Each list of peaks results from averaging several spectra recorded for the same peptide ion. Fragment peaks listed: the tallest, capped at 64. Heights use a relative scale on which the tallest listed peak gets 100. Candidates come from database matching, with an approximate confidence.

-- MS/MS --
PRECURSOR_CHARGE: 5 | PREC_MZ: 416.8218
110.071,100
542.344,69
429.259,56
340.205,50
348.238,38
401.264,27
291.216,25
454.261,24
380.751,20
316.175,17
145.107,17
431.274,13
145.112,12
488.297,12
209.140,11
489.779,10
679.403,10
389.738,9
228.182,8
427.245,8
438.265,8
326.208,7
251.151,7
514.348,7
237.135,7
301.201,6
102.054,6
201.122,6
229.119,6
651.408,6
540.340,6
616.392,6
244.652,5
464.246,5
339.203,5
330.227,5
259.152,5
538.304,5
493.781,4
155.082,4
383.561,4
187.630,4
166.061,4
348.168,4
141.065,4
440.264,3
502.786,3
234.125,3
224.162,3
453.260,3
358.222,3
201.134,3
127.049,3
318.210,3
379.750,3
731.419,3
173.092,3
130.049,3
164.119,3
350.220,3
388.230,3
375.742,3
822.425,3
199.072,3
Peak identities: 291.216 [y(1) +K(itraq4)], 348.238 [y(2) +G], 259.152 [b(1) +(itraq4)-N], 316.175 [b(2) +G], 429.259 [b(3) +I], 542.344 [b(4) +L], 679.403 [b(5) +H], 340.205 [b(5)++], 389.738 [b(6)++ +V], 454.261 [b(7)++ +E], 489.779 [b(8)++ +A], 330.227 [y(2)-H2O], 431.274 [y(3)-H3PO4], 488.297 [y(4)-H3PO4], 244.652 [y(4)-H3PO4++], 380.751 [y(5)-H3PO4++], 438.265 [y(6)-H3PO4++], 502.786 [y(7)-H3PO4++], 538.304 [y(8)-H3PO4++], 401.264 [a(3)], 514.348 [a(4)], 651.408 [a(5)], 201.122 [internal VE-CO], 209.140 [internal HV-CO], 229.119 [internal VE], 237.135 [internal HV], 251.151 [internal LH], 350.220 [internal LHV], 388.230 [internal DK(itraq4)], 102.054 [immonium E], 110.071 [immonium H], 145.112 [whole tag]
Candidate sequences:
#1 (itraq4)-NGILHVEAEDK(itraq4)GT(ph)GK(itraq4), 99%
Modified residues: an iTRAQ 4-plex tag on the N-terminus, an iTRAQ 4-plex tag on K11, phosphorylation on T13 and an iTRAQ 4-plex tag on K15
Calculated monoisotopic mass: 2079.0727 Da
Bonds covered: 10 of 14
Residues the ladder does not order: E9-T13

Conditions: Material from Plasmodium falciparum was analysed. Peptide fragmentation: HCD.